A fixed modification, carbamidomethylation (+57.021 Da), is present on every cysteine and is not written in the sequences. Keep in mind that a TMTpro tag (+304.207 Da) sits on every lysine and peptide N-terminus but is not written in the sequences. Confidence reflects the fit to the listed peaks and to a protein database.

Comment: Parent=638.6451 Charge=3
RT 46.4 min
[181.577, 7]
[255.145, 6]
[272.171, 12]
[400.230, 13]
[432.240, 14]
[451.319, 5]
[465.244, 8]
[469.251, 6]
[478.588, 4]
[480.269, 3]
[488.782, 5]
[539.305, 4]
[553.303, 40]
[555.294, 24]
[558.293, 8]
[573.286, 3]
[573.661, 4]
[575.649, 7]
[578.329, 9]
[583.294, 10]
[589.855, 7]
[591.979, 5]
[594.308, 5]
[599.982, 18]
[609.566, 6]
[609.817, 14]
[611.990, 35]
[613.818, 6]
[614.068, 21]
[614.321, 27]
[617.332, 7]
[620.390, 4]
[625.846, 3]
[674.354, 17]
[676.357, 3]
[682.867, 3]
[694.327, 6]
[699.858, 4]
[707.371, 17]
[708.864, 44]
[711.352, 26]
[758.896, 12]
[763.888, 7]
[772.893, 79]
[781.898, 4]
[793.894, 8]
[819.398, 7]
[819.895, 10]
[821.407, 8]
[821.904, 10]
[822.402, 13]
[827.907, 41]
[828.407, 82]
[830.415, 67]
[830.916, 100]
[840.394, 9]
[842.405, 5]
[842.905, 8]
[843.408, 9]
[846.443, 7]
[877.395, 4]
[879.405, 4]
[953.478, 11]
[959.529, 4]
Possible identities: {"CIERLEQNS[Phospho]QPR": "almost certain"}
Mods: phosphorylation on S9
Formula: C69[13C]7H130N23[15N]2O28PS
Calculated mass: 1912.9151 Da
Precursor error: -0.9 ppm
Share of listed intensity explained: 38%
Cleavages seen: 10 of 11
Source protein: C-C motif chemokine 9 (Ccl9, P51670)
Taxon: Mus musculus
Neutral mass: 1912.913 Da
Residues whose order the peaks leave open: P11-R12
Assigned peaks: 255.145 y2-NH3; 272.171 y2; 400.230 y3; 432.240 b4²⁺; 465.244 b1; 469.251 y4-H3PO4; 480.269 b5-NH3²⁺; 488.782 b5²⁺; 553.303 b6²⁺; 555.294 y9-H3PO4²⁺; 578.329 b2; 583.294 y5-H3PO4; 617.332 b7²⁺; 674.354 b8²⁺; 676.357 y11-H3PO4²⁺; 707.371 b3; 708.864 b9-H3PO4²⁺; 711.352 y6-H3PO4; 772.893 b10-H3PO4²⁺; 840.394 y7-H3PO4; 846.443 b4-NH3; 953.478 y8-H3PO4; 959.529 b5-NH3

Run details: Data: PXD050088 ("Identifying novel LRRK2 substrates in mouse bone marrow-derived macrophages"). The sample was obtained from Mus musculus. The digesting enzyme was trypsin. Spectra were recorded on Orbitrap Eclipse using CID fragmentation.